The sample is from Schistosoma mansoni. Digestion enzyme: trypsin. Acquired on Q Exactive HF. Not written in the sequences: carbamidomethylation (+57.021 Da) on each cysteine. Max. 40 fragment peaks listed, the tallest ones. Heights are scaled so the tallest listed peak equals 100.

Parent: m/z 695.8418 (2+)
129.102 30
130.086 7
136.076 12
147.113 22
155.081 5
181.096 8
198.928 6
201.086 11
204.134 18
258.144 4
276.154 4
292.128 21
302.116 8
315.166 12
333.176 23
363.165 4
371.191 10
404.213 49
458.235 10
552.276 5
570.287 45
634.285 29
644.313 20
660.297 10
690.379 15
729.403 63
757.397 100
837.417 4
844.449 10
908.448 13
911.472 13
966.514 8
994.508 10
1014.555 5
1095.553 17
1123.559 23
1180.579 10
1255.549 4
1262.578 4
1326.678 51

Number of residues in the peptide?
12 amino acid residues.

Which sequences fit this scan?
1. RATEWLPGM[+15.9949]EGK | 0.99

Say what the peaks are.
y1-18: 129.102
y1-17: 130.086
y1: 147.113
y2: 204.134
internal PGM[+15.9949]: 302.116
y3-18: 315.166
y3: 333.176
b4: 458.235
y6-64: 570.287
y6: 634.285
b5: 644.313
a6: 729.403
b6: 757.397
b7-17: 837.417
b8: 911.472
b9-64: 994.508
b11-64: 1180.579

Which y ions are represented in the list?
y1, y2, y3 and y6.

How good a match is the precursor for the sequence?
Calculation gives m/z 695.8428, hence an error of -1.5 ppm.

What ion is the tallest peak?
The m/z 757.397 peak is b6, meaning the first 6 residues (RATEWL), charge 1+.

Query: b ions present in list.
b4, b5, b6 and b8.